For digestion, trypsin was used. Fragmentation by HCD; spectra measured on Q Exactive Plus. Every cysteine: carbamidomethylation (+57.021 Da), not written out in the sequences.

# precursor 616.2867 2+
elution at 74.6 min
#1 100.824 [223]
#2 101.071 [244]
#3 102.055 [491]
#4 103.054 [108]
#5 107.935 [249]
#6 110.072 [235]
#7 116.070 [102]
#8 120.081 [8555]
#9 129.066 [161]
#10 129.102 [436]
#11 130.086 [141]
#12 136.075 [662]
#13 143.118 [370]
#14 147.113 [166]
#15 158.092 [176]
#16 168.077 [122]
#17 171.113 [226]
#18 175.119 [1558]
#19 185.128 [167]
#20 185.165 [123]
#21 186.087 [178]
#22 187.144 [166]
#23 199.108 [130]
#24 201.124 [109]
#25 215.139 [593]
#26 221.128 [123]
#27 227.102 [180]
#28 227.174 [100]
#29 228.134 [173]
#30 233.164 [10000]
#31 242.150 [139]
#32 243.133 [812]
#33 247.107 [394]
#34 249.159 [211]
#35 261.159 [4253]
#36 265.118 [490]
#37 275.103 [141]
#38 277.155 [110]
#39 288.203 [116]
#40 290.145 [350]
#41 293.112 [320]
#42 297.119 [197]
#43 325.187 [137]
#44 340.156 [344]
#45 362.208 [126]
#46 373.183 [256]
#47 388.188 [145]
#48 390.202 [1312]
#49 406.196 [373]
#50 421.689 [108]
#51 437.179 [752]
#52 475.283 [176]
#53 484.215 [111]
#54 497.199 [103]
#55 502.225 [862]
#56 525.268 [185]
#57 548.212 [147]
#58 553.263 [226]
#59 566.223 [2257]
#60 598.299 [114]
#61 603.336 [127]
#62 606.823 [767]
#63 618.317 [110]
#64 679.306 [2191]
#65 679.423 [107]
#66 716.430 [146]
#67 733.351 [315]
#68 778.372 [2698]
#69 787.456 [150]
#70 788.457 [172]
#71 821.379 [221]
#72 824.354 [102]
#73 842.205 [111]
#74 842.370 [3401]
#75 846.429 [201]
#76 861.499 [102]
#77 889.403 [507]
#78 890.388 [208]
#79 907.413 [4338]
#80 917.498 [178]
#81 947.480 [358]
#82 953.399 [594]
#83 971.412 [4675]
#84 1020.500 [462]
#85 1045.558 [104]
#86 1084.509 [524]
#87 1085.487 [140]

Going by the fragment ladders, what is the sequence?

Neutral mass 1230.559 Da (precursor m/z 616.2867, 2+).

y ladder, starting at 19.018 for water plus a proton, read from the C-terminus:
y1 175.119: +156.101 = R
y2 290.145: +115.026 = D
y3 437.179: +147.034 = M(+15.99)
y4 566.223: +129.044 = E
y5 679.306: +113.083 = L/I
y6 842.370: +163.064 = Y
y7 971.412: +129.042 = E
From the last y ion up to MH+: 260.15 = maybe F + L/I; order not shown

b series, reading in from the N-terminus, initial value a proton (1.007):
b2 261.159: +260.152 = maybe F + L/I; order not shown
b3 390.202: +129.043 = E
b4 553.263: +163.061 = Y

These steps get as far as [gap 260.152]EYLEM(+15.99)DR, leaving the gaps open. L is written for L/I.

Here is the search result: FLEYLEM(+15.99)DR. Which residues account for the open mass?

260.152: FL, 260.152 by calculation
Total: 1230.559 Da calculated, 1230.559 Da from the precursor.

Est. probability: 0.99
Ions assigned: E immonium (102.055); F immonium (120.081); Y immonium (136.075); y1-NH3 (158.092); y1 (175.119); int LE-CO (215.139); a2 (233.164); int LE (243.133); int YL-CO (249.159); b2 (261.159); int EY-CO (265.118); y4-NH3++ (275.103); int YL (277.155); y2 (290.145); int EY (293.112); y5++ (340.156); a3 (362.208); y3-CH4SO (373.183); int LEY-H2O (388.188); b3 (390.202); int LEY (406.196); y6++ (421.689); y3 (437.179); y4-CH4SO (502.225); a4 (525.268); y4-H2O (548.212); b4 (553.263); y4 (566.223); y5 (679.306); y6-CH4SO (778.372); y6-H2O (824.354); y6 (842.370); y7-CH4SO (907.413); y7-H2O (953.399); y7 (971.412); y8-CH4SO (1020.500)